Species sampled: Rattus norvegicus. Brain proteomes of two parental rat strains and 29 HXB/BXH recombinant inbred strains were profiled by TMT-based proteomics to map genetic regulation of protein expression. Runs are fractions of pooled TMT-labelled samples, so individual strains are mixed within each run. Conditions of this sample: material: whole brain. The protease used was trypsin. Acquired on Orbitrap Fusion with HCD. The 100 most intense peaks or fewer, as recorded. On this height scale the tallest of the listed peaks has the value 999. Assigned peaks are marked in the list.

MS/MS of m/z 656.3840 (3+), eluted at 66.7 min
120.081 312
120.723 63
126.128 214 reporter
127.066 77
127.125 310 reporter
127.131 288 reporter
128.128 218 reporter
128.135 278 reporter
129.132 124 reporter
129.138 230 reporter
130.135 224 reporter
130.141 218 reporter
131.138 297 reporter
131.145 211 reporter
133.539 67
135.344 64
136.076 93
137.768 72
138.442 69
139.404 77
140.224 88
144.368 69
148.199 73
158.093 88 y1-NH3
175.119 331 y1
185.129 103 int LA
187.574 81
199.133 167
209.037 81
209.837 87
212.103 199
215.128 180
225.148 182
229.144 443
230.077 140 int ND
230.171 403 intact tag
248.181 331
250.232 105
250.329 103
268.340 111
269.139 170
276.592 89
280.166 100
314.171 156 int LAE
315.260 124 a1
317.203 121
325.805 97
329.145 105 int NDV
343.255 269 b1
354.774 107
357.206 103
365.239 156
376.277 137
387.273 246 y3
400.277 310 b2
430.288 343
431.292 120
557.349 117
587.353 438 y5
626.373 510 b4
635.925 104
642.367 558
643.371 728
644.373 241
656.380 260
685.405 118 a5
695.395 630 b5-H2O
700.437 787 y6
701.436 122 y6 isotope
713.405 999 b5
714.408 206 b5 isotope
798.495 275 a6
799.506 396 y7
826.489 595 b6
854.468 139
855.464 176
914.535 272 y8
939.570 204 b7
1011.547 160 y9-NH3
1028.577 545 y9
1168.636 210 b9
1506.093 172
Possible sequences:
* (tmt)-LGPESLINDVLAELVR (prob. 99%)
Modifications: a TMT 6/10/11-plex tag on the N-terminus; Calculated monoisotopic mass: 1966.1302 Da; Error: -0.0 ppm; Backbone bonds with an ion: 12 of 15; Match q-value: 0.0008; Taxon: Rattus norvegicus; Order taken from the database: P3-E4, A12-E13, L14-V15